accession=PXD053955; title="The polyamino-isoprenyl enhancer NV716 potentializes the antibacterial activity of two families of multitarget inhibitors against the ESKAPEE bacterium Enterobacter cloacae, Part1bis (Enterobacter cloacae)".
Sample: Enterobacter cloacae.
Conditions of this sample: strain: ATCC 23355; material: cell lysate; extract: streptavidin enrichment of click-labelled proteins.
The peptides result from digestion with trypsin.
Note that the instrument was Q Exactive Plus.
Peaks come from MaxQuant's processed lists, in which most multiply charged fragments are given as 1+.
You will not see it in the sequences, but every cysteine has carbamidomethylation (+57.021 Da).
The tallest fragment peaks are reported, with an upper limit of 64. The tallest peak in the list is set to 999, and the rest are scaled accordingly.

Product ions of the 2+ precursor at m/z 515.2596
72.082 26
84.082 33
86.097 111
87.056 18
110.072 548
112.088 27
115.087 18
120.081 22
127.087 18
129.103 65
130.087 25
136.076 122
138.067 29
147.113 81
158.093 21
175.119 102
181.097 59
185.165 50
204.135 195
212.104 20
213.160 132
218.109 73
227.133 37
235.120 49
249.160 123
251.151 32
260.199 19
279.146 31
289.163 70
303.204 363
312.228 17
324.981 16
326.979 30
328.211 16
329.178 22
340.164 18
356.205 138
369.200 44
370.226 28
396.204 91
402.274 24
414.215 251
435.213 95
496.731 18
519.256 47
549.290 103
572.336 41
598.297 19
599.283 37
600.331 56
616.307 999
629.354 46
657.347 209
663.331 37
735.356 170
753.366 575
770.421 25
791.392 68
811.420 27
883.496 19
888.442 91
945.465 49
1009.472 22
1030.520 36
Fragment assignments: y1 (175.119) | y2 (289.163) | y4 (519.256) | y5 (616.307) | y6 (753.366) | b3 (414.215) | y1-NH3 (158.093) | y5-H2O (598.297) | y5-NH3 (599.283) | y6-H2O (735.356) | b3-H2O (396.204) | a2 (249.160) | internal HP (235.120) | internal IH (251.151) | L/I immonium (86.097) | N immonium (87.056) | H immonium (110.072) | R-NH3 immonium (112.088) | Y immonium (136.076)
ID: YIHPTENR
Match confidence: 99%
Alternative assignments: none found
PTMs: none
Molecular formula: C45H68N14O14
Monoisotopic mass: 1028.5039 Da
Error: +0.7 ppm
Intensity explained: 57%
Cleavages seen: 5 of 7
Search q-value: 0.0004
Source protein: DNA (cytosine-5-)-methyltransferase (HWQ14_02125, A0A7H8U9X6)
Organism: Enterobacter cloacae
Precursor neutral mass: 1028.505 Da
Stretches of unproven order: Y1-I2, T5-E6